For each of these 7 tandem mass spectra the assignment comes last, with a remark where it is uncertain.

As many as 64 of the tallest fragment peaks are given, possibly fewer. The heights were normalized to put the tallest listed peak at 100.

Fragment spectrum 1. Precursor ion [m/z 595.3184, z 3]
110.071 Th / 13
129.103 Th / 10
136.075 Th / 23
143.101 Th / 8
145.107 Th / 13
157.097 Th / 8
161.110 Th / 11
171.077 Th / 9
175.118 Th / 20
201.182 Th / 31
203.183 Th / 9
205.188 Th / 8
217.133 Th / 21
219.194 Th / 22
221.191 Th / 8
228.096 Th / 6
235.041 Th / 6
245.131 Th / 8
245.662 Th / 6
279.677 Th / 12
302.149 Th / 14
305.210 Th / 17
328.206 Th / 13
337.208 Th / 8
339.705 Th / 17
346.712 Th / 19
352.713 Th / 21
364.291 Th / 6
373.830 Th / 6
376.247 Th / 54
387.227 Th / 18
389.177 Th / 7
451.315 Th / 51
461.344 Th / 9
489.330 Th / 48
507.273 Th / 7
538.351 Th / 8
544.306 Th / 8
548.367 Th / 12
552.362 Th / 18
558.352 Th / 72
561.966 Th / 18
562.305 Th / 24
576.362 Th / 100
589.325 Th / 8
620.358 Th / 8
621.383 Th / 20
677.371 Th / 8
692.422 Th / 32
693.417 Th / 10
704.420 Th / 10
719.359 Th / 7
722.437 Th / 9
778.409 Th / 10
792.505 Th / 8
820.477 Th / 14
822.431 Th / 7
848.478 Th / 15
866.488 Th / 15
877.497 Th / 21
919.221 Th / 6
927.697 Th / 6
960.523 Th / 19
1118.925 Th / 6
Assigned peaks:
* 451.315 = y1
* 552.362 = y2
* 719.359 = y3
* 376.247 = b1
* 489.330 = b2
* 576.362 = b3
* 820.477 = b5
* 877.497 = b6
* 621.383 = y3-H3PO4
* 722.437 = y4-H3PO4
* 866.488 = y6-H3PO4
* 558.352 = b3-H2O
* 548.367 = a3
* 217.133 = internal PF-CO
* 245.131 = internal PF
* 302.149 = internal PFG
* 389.177 = internal SPFG
* 305.210 = whole tag
Sequence: [+304.2054]-ALSPFGSTS[+79.9663]TK[+304.2054] (95%)
Calculated mass: 1782.9378 Da | Bonds covered: 8 of 10

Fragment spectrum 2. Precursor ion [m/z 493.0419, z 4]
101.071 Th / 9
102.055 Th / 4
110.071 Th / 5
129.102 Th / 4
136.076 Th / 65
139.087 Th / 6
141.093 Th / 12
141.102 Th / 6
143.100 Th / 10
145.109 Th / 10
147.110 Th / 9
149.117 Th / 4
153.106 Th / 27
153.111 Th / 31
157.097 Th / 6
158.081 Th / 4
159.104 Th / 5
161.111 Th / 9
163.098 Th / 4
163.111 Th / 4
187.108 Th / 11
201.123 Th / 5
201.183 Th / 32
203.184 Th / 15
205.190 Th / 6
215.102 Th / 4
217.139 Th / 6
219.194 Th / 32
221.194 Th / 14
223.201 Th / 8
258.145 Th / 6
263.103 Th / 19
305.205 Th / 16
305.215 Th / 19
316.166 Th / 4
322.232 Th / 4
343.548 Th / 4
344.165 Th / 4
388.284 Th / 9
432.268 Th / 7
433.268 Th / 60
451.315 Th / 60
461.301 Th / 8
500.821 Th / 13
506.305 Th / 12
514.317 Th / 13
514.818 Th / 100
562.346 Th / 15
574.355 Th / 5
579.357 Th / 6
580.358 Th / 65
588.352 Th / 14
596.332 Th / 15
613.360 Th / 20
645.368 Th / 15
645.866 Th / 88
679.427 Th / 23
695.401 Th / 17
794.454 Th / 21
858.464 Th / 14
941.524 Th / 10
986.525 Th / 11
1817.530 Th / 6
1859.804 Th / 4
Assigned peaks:
* 451.315 = y1
* 580.358 = y2
* 679.427 = y3
* 794.454 = y4
* 941.524 = y5
* 433.268 = b1
* 596.332 = b2
* 514.818 = b3^2+
* 588.352 = b4^2+
* 645.866 = b5^2+
* 695.401 = b6^2+
* 562.346 = y2-H2O
* 506.305 = b3-NH3^2+
* 187.108 = internal DV-CO
* 215.102 = internal DV
* 263.103 = internal FD
* 858.464 = internal YK[+304.2054]FD
* 101.071 = imm. Q
* 102.055 = imm. E
* 136.076 = imm. Y
* 305.215 = whole tag
Sequence: [+304.2054]-QYK[+304.2054]FDVEK[+304.2054] (99%)
Calculated mass: 1968.1448 Da | Bonds covered: 7 of 7

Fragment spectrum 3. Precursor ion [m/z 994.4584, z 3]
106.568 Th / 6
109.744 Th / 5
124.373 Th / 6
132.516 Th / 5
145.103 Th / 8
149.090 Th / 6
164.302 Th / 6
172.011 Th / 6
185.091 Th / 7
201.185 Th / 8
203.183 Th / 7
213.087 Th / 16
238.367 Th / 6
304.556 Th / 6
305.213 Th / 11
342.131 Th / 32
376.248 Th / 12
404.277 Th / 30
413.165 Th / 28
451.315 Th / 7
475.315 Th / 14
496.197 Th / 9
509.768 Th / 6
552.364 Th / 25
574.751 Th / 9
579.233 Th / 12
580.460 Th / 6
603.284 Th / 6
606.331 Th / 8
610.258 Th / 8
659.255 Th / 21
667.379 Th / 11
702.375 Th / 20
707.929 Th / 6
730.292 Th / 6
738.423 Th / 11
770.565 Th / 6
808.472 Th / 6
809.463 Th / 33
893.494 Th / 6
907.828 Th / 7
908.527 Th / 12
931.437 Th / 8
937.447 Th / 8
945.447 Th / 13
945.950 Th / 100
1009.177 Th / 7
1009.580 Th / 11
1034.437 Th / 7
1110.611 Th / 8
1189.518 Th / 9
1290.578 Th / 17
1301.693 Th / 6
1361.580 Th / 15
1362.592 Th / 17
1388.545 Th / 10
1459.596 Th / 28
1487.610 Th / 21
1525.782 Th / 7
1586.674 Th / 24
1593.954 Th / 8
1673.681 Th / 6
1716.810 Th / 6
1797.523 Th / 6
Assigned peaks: no ion series assigned
Sequence: none found

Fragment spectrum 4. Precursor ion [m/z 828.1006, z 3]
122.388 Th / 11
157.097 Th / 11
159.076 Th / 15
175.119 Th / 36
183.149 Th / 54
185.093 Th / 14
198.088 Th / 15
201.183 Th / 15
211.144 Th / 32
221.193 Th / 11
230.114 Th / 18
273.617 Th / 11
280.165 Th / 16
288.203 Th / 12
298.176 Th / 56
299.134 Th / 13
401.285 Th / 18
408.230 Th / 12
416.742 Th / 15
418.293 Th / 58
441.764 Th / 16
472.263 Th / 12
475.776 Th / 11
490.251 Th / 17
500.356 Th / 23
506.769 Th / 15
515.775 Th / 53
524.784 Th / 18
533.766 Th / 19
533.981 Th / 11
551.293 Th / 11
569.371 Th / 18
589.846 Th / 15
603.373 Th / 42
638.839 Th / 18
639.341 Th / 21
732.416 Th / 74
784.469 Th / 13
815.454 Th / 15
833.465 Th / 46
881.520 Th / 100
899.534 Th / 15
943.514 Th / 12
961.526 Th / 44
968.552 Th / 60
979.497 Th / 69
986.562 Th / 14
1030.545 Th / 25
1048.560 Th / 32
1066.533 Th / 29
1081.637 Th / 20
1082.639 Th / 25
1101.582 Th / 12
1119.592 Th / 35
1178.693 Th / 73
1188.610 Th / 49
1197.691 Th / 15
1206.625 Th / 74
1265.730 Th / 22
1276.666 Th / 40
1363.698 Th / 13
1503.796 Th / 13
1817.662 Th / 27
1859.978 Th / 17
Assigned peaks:
* 175.119 = y1
* 288.203 = y2
* 401.285 = y3
* 500.356 = y4
* 979.497 = y8
* 490.251 = y8^2+
* 1066.533 = y9
* 533.766 = y9^2+
* 1276.666 = y11
* 638.839 = y11^2+
* 1363.698 = y12
* 418.293 = b1
* 603.373 = b3
* 732.416 = b4
* 833.465 = b5
* 961.526 = b6
* 1048.560 = b7
* 1119.592 = b8
* 1206.625 = b9
* 1503.796 = b12
* 569.371 = y5-H3PO4
* 784.469 = y7-H3PO4
* 881.520 = y8-H3PO4
* 968.552 = y9-H3PO4
* 1081.637 = y10-H3PO4
* 1178.693 = y11-H3PO4
* 589.846 = y11-H3PO4^2+
* 1265.730 = y12-H3PO4
* 815.454 = b5-H2O
* 943.514 = b6-H2O
* 1030.545 = b7-H2O
* 1101.582 = b8-H2O
* 1188.610 = b9-H2O
* 157.097 = internal SP-CO
* 159.076 = internal SA
* 183.149 = internal PL-CO
* 185.093 = internal SP
* 211.144 = internal PL
* 230.114 = internal TQ
* 280.165 = internal SPL-H2O
* 298.176 = internal SPL
* 639.341 = y11^2+ M+1
* 1082.639 = y10-H3PO4 M+1
Sequence: [+304.2054]-LGQETQSASPLSPTNS[+79.9663]VLLR (95%)
Calculated mass: 2481.2783 Da | Bonds covered: 14 of 19

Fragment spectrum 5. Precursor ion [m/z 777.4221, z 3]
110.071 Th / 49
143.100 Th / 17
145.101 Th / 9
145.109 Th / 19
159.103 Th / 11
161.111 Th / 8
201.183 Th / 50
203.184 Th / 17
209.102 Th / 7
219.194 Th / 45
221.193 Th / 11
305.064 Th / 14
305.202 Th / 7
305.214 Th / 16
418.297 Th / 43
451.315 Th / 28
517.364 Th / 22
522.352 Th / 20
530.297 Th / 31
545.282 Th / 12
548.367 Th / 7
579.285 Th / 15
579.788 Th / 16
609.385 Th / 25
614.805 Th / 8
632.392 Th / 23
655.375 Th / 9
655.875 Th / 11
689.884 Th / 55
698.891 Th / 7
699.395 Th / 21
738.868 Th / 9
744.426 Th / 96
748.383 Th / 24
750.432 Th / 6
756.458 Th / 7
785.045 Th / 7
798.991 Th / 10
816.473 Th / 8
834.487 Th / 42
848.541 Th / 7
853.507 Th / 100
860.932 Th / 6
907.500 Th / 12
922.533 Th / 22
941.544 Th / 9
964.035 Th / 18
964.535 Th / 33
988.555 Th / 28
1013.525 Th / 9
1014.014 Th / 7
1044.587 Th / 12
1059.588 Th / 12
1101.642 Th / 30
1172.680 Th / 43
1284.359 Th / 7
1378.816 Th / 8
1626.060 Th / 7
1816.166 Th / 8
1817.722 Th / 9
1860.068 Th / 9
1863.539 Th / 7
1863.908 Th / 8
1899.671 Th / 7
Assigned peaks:
* 451.315 = y1
* 522.352 = y2
* 609.385 = y3
* 756.458 = y4
* 853.507 = y5
* 579.285 = y7^2+
* 614.805 = y8^2+
* 748.383 = y11^2+
* 418.297 = b1
* 517.364 = b2
* 632.392 = b3
* 834.487 = b5
* 988.555 = b7
* 1101.642 = b8
* 1172.680 = b9
* 655.375 = b10^2+
* 738.868 = b11^2+
* 860.932 = b13^2+
* 922.533 = y6-H3PO4
* 1059.588 = y7-H3PO4
* 530.297 = y7-H3PO4^2+
* 699.395 = y11-H3PO4^2+
* 816.473 = b5-H2O
* 689.884 = b11-H3PO4^2+
* 744.426 = prec-H3PO4^3+
* 209.102 = internal AH
* 305.064 = internal HS[+79.9663]
* 110.071 = imm. H
* 305.214 = whole tag
* 579.788 = y7^2+ M+1
* 655.875 = b10^2+ M+1
Sequence: [+304.2054]-IVDTTPGLAHS[+79.9663]PFSAK[+304.2054] at M+1 (99%)
Calculated mass: 2328.2340 Da | Bonds covered: 13 of 15

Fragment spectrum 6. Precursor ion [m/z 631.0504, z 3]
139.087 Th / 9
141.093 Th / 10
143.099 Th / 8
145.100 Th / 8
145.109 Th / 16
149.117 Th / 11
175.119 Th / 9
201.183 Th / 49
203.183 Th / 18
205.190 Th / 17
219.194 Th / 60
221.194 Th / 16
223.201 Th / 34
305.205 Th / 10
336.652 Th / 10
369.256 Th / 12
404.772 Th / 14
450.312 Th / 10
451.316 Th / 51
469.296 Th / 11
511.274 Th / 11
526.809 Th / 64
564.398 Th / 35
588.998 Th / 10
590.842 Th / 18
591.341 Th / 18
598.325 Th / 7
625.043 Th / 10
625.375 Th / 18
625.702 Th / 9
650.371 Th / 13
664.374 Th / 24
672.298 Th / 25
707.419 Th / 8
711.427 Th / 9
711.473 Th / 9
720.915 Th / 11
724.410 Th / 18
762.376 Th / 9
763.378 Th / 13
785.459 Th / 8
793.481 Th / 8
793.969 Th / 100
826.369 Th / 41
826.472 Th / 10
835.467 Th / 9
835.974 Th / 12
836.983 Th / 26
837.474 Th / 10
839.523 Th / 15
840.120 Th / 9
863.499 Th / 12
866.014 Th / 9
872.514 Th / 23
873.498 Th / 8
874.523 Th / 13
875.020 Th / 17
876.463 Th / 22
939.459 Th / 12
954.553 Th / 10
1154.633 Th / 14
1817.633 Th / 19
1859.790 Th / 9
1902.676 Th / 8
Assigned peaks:
* 451.316 = y1
* 564.398 = y2
* 711.473 = y3
* 839.523 = y4
* 954.553 = y5
* 1154.633 = y7
* 369.256 = b1^2+
* 404.772 = b2^2+
* 469.296 = b3^2+
* 526.809 = b4^2+
* 590.842 = b5^2+
* 664.374 = b6^2+
* 720.915 = b7^2+
* 625.043 = prec-H2O^3+
* 625.375 = prec-NH3^3+
* 591.341 = b5^2+ M+1
* 625.702 = prec-NH3^3+ M+1
Sequence: [+304.2054]-K[+304.2054]AEDQFLK[+304.2054] (99%)
Calculated mass: 1890.1343 Da | Bonds covered: 7 of 7

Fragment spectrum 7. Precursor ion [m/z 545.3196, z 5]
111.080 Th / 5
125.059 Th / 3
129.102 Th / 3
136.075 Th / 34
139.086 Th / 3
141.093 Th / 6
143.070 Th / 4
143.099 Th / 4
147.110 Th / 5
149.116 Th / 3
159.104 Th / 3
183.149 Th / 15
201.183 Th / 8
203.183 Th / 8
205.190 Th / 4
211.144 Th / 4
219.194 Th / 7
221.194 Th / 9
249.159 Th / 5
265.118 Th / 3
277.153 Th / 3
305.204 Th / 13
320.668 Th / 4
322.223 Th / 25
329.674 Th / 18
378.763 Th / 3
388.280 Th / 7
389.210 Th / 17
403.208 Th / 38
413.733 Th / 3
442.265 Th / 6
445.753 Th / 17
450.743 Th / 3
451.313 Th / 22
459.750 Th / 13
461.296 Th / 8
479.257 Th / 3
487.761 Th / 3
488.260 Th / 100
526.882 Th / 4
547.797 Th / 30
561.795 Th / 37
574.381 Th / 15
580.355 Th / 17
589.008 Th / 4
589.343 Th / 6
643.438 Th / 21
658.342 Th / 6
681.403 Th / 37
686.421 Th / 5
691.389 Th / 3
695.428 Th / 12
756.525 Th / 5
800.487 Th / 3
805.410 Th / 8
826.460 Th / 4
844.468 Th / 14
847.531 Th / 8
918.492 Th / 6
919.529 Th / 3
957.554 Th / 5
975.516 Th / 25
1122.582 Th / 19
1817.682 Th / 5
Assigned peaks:
* 451.313 = y1
* 580.355 = y2
* 681.403 = y3
* 844.468 = y4
* 957.554 = y5
* 695.428 = y6^2+
* 800.487 = y8^2+
* 442.265 = b1
* 658.342 = b3
* 329.674 = b3^2+
* 805.410 = b4
* 403.208 = b4^2+
* 918.492 = b5
* 459.750 = b5^2+
* 975.516 = b6
* 488.260 = b6^2+
* 1122.582 = b7
* 561.795 = b7^2+
* 589.008 = b10^3+
* 826.460 = y4-H2O
* 413.733 = y4-H2O^2+
* 686.421 = y6-H2O^2+
* 320.668 = b3-H2O^2+
* 450.743 = b5-H2O^2+
* 479.257 = b6-H2O^2+
* 183.149 = internal PI-CO
* 211.144 = internal PI
* 249.159 = internal LY-CO
* 265.118 = internal YT
* 277.153 = internal LY
* 643.438 = internal PIK[+304.2054]
* 756.525 = internal PIK[+304.2054]L
* 136.075 = imm. Y
* 589.343 = b10^3+ M+1
Sequence: [+304.2054]-HSEFIGFPIK[+304.2054]LYTEK[+304.2054] at M+1 (99%)
Calculated mass: 2720.5670 Da | Bonds covered: 12 of 14

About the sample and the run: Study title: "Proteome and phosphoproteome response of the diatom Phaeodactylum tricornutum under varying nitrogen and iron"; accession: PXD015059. The sample derives from Phaeodactylum tricornutum. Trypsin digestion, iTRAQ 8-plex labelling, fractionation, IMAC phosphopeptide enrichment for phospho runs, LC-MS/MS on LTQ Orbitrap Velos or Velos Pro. Note that the instrument was LTQ Orbitrap Velos.